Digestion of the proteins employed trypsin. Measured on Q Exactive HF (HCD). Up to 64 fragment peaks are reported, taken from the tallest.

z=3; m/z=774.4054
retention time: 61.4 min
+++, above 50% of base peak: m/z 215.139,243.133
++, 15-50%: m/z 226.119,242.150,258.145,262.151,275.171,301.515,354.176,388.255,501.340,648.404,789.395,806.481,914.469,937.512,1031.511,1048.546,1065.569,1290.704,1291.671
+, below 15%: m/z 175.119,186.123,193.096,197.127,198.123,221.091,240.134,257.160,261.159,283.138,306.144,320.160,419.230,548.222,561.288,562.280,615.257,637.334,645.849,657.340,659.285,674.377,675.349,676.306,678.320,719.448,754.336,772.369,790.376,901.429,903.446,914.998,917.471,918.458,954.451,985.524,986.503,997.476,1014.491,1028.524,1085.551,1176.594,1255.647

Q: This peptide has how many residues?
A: Peptide length = 20 residues.

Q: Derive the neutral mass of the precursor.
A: 2320.194 Da [(m/z − 1.00728) × 3].

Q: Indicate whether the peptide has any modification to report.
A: No modification to report.

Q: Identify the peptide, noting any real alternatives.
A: IELDGKNFNPQQMSAFILQK (0.99)

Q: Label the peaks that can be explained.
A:
| m/z | ion |
|---|---|
| 186.123 | int GK |
| 198.123 | int PQ-CO |
| 215.139 | a2 |
| 226.119 | int PQ |
| 242.150 | int LQ |
| 243.133 | b2 |
| 257.160 | y2-H2O |
| 258.145 | y2-NH3 |
| 261.159 | int FI |
| 275.171 | y2 |
| 306.144 | int SAF |
| 354.176 | int PQQ |
| 388.255 | y3 |
| 419.230 | int SAFI |
| 501.340 | y4 |
| 637.334 | y11-NH3(2+) |
| 645.849 | y11(2+) |
| 648.404 | y5 |
| 719.448 | y6 |
| 806.481 | y7 |
| 917.471 | b8 |
| 937.512 | y8 |
| 1014.491 | b9-NH3 |
| 1031.511 | b9 |
| 1048.546 | y9-NH3 |
| 1065.569 | y9 |
| 1176.594 | y10-NH3 |
| 1290.704 | y11 |